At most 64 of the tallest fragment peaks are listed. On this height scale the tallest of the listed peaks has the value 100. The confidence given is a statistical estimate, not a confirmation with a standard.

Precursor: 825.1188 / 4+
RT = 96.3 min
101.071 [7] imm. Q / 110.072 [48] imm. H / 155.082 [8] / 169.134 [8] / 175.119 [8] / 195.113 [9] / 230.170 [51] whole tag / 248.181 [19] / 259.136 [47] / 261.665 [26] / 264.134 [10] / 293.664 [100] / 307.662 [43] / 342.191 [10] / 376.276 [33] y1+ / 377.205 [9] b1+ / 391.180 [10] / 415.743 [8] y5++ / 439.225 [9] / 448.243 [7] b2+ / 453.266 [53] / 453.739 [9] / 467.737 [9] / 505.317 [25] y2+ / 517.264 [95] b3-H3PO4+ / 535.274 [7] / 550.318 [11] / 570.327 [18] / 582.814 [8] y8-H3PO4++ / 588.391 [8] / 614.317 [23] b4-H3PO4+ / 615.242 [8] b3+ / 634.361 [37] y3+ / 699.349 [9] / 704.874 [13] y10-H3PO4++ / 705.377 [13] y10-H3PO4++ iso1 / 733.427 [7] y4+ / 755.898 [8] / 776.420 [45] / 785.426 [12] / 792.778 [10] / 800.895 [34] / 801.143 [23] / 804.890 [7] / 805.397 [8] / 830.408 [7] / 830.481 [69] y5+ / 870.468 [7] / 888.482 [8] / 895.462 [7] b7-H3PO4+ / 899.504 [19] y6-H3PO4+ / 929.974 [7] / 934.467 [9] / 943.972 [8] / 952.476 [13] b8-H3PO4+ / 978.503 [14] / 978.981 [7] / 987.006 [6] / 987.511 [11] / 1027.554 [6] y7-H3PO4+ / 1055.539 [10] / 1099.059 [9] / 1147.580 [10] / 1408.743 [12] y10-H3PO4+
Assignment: (+229.16)-M(+15.99)AS(+79.97)PPPSGPPSAAHT(+79.97)PFHQS(+79.97)PVEEK(+229.16)
Certainty: 75%
Other candidates: (+229.16)-M(+15.99)AS(+79.97)PPPSGPPS(+79.97)AAHTPFHQS(+79.97)PVEEK(+229.16) (confidence 20%)
Same sequence; the site is what is uncertain.
Taxon: Mus musculus | Neutral mass: 3296.446 Da

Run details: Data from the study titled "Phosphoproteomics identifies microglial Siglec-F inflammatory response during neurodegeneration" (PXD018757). Sample species: Mus musculus. The sample: method: TMT labelled, phosphopeptide enrichment, LC-MS/MS. The digesting enzyme was trypsin. The experiment used HCD for fragmentation.